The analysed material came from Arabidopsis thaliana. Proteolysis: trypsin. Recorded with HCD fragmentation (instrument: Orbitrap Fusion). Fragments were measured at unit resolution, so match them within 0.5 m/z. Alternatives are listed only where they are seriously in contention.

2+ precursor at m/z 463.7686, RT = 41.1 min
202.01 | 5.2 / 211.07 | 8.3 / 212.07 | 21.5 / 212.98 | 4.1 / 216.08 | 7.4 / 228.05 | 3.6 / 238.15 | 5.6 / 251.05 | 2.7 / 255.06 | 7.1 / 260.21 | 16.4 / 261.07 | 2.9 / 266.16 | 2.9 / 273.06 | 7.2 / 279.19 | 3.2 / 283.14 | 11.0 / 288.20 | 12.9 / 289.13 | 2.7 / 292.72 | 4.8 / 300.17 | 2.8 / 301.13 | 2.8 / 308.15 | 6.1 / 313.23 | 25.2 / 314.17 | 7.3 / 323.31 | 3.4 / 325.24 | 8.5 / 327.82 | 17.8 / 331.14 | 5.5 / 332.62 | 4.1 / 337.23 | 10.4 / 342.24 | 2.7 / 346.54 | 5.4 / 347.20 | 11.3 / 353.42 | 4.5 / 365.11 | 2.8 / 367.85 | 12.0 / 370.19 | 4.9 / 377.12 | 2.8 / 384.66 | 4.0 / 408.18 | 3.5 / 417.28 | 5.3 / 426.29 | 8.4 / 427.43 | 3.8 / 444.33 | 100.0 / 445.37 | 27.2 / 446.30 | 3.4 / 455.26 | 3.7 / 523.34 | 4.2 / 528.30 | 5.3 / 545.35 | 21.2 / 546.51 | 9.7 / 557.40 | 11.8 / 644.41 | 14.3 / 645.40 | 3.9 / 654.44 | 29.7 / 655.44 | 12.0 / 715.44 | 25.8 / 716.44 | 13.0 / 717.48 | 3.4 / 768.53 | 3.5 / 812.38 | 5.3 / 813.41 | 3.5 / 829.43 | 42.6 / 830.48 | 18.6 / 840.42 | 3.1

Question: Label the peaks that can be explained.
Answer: 260.21 -> y2+ +KL, 347.20 -> y3+ +S, 444.33 -> y4+ +P, 557.40 -> y5+ +I, 654.44 -> y6+ +P, 327.82 -> y6++, 768.53 -> y7+ +N, 273.06 -> b3+ +ASN, 370.19 -> b4+ +P, 426.29 -> y4-H2O+, 255.06 -> b3-H2O+, 342.24 -> a4+, 445.37 -> y4+ isotope, 655.44 -> y6+ isotope

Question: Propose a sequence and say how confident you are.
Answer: ASNPIPSKL (confident, 99%)